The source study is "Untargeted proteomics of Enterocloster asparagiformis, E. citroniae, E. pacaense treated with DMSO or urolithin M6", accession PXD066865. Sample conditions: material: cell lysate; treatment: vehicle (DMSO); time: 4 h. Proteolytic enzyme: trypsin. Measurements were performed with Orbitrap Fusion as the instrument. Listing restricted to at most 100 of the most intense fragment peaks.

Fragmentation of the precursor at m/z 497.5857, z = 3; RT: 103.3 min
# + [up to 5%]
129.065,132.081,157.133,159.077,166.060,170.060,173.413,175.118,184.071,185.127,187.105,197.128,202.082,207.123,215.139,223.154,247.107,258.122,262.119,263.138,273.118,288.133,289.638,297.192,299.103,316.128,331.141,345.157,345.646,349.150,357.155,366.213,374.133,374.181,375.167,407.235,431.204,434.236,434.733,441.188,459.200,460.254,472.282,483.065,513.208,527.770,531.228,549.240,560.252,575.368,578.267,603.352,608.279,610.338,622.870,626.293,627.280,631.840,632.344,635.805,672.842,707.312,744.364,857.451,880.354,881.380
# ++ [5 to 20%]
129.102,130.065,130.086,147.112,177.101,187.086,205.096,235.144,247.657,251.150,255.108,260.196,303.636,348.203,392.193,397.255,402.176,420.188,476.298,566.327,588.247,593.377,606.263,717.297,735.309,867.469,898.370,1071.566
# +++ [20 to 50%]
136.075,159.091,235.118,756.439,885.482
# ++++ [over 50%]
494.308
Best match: FGGSAWEYVPHLK
Chance of being right: 99%
Modified residues: none | Chemical formula: C72H99N17O18 | Precursor mass error: -0.1 ppm | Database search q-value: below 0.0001 | Precursor neutral mass: 1489.735 Da | Stretches of unproven order: F1-G2
Identified fragments:
y1: 147.112
y2: 260.196
y3: 397.255
y4: 494.308
y4^2+: 247.657
y5: 593.377
y5^2+: 297.192
y6: 756.439
y7: 885.482
y8: 1071.566
b2: 205.096
b3: 262.119
b4: 349.150
b5: 420.188
b6: 606.263
b7: 735.309
b8: 898.370
y1-18: 129.102
y1-17: 130.086
y4-18: 476.298
y7-18: 867.469
y7-18^2+: 434.236
y7-17^2+: 434.733
y8-17^2+: 527.770
b2-18: 187.086
b4-18: 331.141
b5-18: 402.176
b7-18: 717.297
b8-18: 880.354
a2: 177.101
a5: 392.193
a7: 707.312
internal SA: 159.077
internal GGS-18: 184.071
internal VP: 197.128
internal GGS: 202.082
internal PH-28: 207.123
internal HL-28: 223.154
internal PH: 235.118
internal YV-28: 235.144
internal HL: 251.150
internal AW: 258.122
internal YV: 263.138
internal GGSA: 273.118
internal WE-28: 288.133
internal WE: 316.128
internal SAW: 345.157
internal PHL: 348.203
immonium Y: 136.075
immonium W: 159.091